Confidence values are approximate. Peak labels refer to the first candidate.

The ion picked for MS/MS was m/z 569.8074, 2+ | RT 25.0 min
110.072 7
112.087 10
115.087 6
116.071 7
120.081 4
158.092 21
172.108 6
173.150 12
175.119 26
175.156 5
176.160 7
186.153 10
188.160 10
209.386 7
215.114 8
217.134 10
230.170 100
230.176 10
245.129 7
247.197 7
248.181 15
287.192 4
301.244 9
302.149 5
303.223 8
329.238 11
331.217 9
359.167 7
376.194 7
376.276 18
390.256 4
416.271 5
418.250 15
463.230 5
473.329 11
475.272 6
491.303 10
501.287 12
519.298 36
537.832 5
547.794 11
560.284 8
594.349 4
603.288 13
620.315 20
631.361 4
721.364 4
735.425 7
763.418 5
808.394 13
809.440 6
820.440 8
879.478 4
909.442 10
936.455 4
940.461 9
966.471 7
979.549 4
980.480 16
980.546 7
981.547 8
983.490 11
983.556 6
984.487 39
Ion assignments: 112.09: imm(R-NH3) | 120.08: imm(F) | 158.09: y1-NH3 | 175.12: y1 | 215.11: y2-NH3 | 230.17: whole tag | 302.15: y3-NH3 | 303.22: a1 | 331.22: b1 | 359.17: y4-NH3 | 376.19: y4 | 390.26: a2 | 418.25: b2 | 491.30: a3 | 501.29: b3-H2O | 519.30: b3 | 603.29: y6-NH3 | 620.32: y6 | 721.36: y7 | 735.43: a5 | 763.42: b5 | 808.39: y8 | 820.44: b6
Proposed peptide: (+229.16)-TSTPFGSGR [0.99]
Modified residues: a TMT 6/10/11-plex tag on the N-terminus; Calculated mass: 1137.5981 Da; Precursor mass error: +1.9 ppm; Matched intensity: 49%; Protein match: M-phase-specific PLK1-interacting protein (MPLKIP, Q8TAP9); Position in protein: 118-126; Organism: Homo sapiens

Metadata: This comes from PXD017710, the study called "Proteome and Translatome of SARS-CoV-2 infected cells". Species sampled: Homo sapiens. Sample details: run type: fraction series; material: cells; fraction: 5. Digest: trypsin. Instrument: Q Exactive HF; fragmentation: HCD.